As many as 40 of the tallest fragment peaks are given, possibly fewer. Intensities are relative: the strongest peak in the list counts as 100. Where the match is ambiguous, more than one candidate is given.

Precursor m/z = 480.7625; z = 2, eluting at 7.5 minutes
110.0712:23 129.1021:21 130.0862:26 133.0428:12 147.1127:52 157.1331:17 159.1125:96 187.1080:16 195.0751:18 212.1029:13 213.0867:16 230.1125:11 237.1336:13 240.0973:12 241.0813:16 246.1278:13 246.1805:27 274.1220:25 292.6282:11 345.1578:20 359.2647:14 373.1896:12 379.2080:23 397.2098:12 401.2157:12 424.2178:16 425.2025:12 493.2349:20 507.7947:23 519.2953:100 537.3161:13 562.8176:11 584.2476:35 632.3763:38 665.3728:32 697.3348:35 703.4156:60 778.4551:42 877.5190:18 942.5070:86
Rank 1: QEAIC[Carbamidomethyl]LVK (almost certain)
Bond coverage: 6 of 7
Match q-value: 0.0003
Order not shown by the fragments: Q1-E2
Peak annotations:
129.1021,y1-H2O
130.0862,y1-NH3
133.0428,imm(C(cam))
147.1127,y1
230.1125,a2
240.0973,b2-H2O
241.0813,b2-NH3
246.1278,int. IC[Carbamidomethyl]-CO
246.1805,y2
274.1220,int. IC[Carbamidomethyl]
345.1578,int. AIC[Carbamidomethyl]
359.2647,y3
373.1896,int. C[Carbamidomethyl]LV
424.2178,b4-H2O
425.2025,b4-NH3
519.2953,y4
584.2476,b5-H2O
632.3763,y5
697.3348,b6-H2O
703.4156,y6

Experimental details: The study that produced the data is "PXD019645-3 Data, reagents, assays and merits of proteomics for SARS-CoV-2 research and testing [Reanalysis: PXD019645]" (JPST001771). Experimental condition: material: cells. The enzyme used for digestion was trypsin. Instrument | Orbitrap Fusion Lumos.